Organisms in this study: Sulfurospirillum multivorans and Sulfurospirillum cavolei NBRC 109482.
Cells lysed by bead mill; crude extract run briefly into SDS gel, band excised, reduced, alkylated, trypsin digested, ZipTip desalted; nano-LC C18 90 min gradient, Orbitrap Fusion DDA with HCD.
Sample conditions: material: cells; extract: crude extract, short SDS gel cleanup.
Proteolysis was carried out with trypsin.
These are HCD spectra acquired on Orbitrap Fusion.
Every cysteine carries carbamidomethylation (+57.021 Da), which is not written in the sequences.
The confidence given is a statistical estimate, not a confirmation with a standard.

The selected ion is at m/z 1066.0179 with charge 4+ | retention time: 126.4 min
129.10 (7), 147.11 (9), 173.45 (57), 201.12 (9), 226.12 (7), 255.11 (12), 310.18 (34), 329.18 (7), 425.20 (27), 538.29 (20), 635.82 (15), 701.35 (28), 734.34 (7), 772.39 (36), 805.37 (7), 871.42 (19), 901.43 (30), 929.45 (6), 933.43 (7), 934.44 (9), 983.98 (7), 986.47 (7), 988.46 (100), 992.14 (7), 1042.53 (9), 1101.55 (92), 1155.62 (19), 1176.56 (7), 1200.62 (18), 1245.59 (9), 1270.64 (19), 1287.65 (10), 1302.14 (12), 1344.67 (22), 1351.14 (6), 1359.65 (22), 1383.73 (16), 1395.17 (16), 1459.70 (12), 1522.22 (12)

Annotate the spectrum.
[(988.46, "y8"), (1101.55, "y9"), (772.39, "y6"), (310.18, "y2"), (901.43, "y7"), (701.35, "y5"), (425.20, "y3"), (1344.67, "y12"), (1359.65, "b25++"), (538.29, "y4"), (1270.64, "b12"), (871.42, "b16++"), (1155.62, "b11"), (1200.62, "y10"), (1395.17, "b26++"), (1383.73, "b13"), (635.82, "b12++"), (1302.14, "b24++"), (1522.22, "b29-H2O++"), (1287.65, "y11"), (147.11, "y1"), (1245.59, "b23++"), (1042.53, "b10"), (934.44, "b18-H2O++"), (201.12, "int VT"), (992.14, "b28+++"), (129.10, "y1-H2O"), (983.98, "b19-H2O++"), (329.18, "b4"), (1351.14, "b25-NH3++"), (929.45, "b9")]

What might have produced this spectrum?
AGVTFQTSHLLDIDNEGSVFKDDLDAQGSVLSEAYLDYK
Match probability: 99%
Could also be: none